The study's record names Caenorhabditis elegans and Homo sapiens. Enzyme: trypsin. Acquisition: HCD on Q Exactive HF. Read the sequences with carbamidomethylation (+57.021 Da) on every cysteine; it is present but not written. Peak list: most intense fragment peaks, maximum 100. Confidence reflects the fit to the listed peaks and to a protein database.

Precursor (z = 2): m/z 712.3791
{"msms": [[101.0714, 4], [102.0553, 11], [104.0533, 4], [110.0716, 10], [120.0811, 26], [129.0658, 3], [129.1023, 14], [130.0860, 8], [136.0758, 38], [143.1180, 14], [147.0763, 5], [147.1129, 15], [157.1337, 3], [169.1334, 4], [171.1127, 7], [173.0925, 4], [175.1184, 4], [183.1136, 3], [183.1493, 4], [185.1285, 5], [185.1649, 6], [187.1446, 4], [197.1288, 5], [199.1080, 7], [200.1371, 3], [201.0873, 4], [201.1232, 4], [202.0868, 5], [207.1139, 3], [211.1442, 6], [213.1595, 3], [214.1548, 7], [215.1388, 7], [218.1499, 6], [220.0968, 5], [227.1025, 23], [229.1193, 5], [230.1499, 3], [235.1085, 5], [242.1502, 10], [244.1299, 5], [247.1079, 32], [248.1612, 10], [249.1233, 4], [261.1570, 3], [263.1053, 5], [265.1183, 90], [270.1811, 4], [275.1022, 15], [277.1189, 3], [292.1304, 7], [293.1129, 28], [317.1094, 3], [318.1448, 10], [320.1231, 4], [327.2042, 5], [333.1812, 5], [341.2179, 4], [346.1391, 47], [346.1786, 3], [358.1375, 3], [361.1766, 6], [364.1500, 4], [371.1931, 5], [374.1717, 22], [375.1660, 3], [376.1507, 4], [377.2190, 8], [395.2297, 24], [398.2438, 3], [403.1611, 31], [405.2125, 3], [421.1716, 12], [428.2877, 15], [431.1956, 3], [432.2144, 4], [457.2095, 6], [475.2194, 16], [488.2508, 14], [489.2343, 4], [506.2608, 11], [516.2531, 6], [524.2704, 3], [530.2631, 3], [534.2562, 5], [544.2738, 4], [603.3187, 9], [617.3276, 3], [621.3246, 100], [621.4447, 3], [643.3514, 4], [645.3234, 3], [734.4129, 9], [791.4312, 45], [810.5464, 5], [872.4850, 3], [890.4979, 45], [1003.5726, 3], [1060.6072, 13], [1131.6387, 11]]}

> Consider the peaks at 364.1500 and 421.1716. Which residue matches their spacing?
Gap: 57.0216 | Match: glycine (G) | Residue mass: 57.0215

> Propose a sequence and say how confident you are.
EYAGIVGLPEFTK (secure, 99%)

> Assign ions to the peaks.
internal AG-CO 101.0714
a1 102.0553
Imm-F 120.0811
internal AG 129.0658
y1-H2O 129.1023
y1-NH3 130.0860
Imm-Y 136.0758
internal GI-CO 143.1180
y1 147.1129
internal GI 171.1127
internal LP-CO 183.1493
internal IV-CO 185.1649
internal PE-CO 199.1080
internal YA-CO 207.1139
internal LP 211.1442
internal IV 213.1595
internal PE 227.1025
y2-H2O 230.1499
internal YA 235.1085
internal AGI 242.1502
y2 248.1612
internal FT 249.1233
a2 265.1183
internal GIV 270.1811
b2-H2O 275.1022
internal EF 277.1189
internal YAG 292.1304
b2 293.1129
internal GIVG 327.2042
internal AGIV 341.2179
b3-H2O 346.1391
b3 364.1500
internal PEF 374.1717
y3-H2O 377.2190
y3 395.2297
b4-H2O 403.1611
internal YAGI 405.2125
b4 421.1716
internal PEFT 475.2194
y4-H2O 506.2608
y4 524.2704
b5 534.2562
y5-H2O 603.3187
y5 621.3246
y6 734.4129
y7 791.4312
y8-H2O 872.4850
y8 890.4979
y9 1003.5726
y10 1060.6072
y11 1131.6387